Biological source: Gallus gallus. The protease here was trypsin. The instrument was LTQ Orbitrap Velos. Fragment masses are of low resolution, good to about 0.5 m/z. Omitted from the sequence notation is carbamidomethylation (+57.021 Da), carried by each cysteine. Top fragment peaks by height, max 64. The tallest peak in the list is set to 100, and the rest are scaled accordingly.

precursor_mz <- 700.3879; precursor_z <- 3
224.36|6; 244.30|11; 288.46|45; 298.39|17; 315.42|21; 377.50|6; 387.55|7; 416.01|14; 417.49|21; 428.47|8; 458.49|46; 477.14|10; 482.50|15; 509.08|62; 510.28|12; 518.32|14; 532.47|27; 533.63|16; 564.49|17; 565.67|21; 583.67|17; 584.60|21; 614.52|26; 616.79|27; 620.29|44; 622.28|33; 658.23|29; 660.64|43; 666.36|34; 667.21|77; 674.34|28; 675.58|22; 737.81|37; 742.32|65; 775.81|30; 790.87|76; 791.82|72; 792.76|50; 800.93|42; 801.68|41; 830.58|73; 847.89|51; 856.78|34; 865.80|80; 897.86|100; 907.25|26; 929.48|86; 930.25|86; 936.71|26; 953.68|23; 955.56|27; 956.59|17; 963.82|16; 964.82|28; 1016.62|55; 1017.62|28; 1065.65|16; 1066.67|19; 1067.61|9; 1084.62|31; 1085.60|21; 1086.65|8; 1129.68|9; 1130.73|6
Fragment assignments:
288.46,y2+ +LR
417.49,y3+ +E
532.47,y4+ +D
660.64,y5+ +K
387.55,y6++ +I
830.58,y7+ +G
416.01,y7++
1016.62,y8+ +W
509.08,y8++
1129.68,y9+ +I
565.67,y9++
377.50,y9+++
622.28,y10++ +L
800.93,y13++ +QTE
865.80,y14++ +E
929.48,y15++ +K
620.29,y15+++
224.36,b2-H2O+
482.50,b4-NH3+
477.14,b8-H2O++
775.81,b13-H2O++
1017.62,y8+ M+1
1130.73,y9+ M+1
Rank 1: QLKEQTELIWGIKDELR [99%]
Precursor error: -0.2 ppm; Share of listed intensity explained: 37%; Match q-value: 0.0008; Taxon: Gallus gallus; Residues the ladder does not order: Q1-L2, Q5-E7, L16-R17